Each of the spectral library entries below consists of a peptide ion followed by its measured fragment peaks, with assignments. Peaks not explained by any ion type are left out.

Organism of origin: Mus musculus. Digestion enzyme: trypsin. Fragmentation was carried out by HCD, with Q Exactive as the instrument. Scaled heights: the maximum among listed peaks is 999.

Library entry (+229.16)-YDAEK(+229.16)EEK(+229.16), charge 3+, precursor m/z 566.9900
230.170	999 whole tag
365.239	41 a1
376.276	296 y1
393.234	82 b1
487.309	36 y2-H2O
496.314	77 y4++
505.319	117 y2
508.261	237 b2
579.297	49 b3
596.353	252 y6++
597.824	39 b6++
616.347	25 y3-H2O
634.362	62 y3
645.358	22 y7-NH3++
653.866	42 y7++
662.344	52 b7++
680.346	36 a4
708.341	43 b4
Match confidence: near certain